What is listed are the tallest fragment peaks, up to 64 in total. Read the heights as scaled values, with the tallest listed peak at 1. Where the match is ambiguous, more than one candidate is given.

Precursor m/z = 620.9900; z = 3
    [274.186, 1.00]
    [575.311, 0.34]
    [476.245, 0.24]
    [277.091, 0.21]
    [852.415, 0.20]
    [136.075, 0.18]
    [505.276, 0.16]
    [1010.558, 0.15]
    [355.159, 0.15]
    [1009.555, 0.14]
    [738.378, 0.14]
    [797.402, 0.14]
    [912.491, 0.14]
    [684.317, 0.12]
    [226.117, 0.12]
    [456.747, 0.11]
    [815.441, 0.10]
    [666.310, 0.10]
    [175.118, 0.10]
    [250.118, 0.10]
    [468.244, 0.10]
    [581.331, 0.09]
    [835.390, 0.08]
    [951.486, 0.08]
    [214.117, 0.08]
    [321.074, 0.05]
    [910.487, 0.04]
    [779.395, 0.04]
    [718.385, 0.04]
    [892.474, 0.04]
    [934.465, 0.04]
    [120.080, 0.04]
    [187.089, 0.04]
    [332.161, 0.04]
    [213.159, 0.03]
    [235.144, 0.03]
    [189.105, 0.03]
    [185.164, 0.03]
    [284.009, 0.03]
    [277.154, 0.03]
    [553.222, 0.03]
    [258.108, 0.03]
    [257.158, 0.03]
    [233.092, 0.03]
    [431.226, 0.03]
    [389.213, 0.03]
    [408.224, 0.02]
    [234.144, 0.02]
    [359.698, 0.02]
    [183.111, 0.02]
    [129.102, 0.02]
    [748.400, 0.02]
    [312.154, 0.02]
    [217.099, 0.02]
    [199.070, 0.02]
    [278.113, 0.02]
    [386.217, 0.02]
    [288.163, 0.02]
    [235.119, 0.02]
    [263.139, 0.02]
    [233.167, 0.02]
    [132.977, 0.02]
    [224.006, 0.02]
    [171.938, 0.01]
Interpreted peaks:
y1 175.118
y2 274.186
y3 389.213
y4 476.245
y5 575.311
y5²⁺ 288.163
y6 738.378
y7 852.415
y8 951.486
b6 684.317
b7 797.402
b8 910.487
b9 1009.555
y2-NH3 257.158
y7-NH3 835.390
y8-NH3 934.465
b2-H2O 183.111
b3-H2O 312.154
b6-H2O 666.310
b7-H2O 779.395
b8-H2O 892.474
int LV-CO 185.164
int LV 213.159
int VN 214.117
int PQ 226.117
int YV-CO 235.144
int NY-CO 250.118
int QE 258.108
int YV 263.139
int NY 278.113
int EPQ 355.159
int PQEL 468.244
int PQELL 581.331
immonium Y 136.075
b9+i 1010.558
Likeliest peptide: LSEPQELLVNYVSDVR [0.99]
Modified residues: none
Molecular formula: C82H133N21O28
Monoisotopic mass: 1859.9629 Da
Error: -7.9 ppm
Share of listed intensity explained: 75%
Backbone bonds with an ion: 10 of 15
Observed mass: 1859.948 Da

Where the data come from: This one is from Homo sapiens. Fragmentation was carried out by HCD.